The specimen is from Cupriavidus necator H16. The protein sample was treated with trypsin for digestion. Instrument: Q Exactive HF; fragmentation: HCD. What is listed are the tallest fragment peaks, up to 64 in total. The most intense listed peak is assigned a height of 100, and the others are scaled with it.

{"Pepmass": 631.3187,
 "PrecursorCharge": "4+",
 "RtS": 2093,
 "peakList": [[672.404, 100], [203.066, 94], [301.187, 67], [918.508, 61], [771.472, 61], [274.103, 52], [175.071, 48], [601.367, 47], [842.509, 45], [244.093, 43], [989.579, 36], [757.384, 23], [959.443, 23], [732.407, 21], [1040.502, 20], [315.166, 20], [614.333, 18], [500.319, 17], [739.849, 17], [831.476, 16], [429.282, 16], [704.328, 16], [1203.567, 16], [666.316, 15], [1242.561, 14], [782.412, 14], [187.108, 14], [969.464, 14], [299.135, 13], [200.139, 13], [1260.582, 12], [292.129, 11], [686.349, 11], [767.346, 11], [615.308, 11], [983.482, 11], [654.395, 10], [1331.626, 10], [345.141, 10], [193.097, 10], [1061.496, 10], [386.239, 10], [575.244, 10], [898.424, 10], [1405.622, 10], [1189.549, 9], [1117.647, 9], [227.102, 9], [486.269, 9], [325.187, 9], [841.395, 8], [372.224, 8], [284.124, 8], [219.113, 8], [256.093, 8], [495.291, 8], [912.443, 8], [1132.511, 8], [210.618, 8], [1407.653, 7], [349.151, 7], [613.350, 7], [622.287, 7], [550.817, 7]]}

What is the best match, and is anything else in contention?
* SDAAELRTDPEGYQFAVATAKPGK 99%

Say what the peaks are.
a2 (175.071), y2-NH3 (187.108), int. AK (200.139), b2 (203.066), int. FA (219.113), int. PE (227.102), b3-H2O (256.093), b3 (274.103), int. PEG (284.124), int. YQ (292.129), y3 (301.187), b4 (345.141), int. GYQ (349.151), int. ATAK (372.224), y8^2 (386.239), y4 (429.282), int. LRTD (486.269), y10^2 (495.291), y5 (500.319), int. PEGYQ (575.244), y6 (601.367), y7-H2O (654.395), y7 (672.404), b14^2 (767.346), y8 (771.472), y15^2 (782.412), y9 (842.509), b9 (959.443), y10 (989.579), b12 (1242.561), b13 (1405.622)

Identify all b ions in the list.
b2, b3, b4, b9, b12, b13 and b14.

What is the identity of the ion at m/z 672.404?
m/z 672.404 represents y7, namely the last 7 residues (ATAKPGK), charge 1+.

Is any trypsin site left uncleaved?
1, after R7.

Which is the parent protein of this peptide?
Lipopolysaccharide export system protein LptA (lptA, Q0KEN2), residues 75 to 98.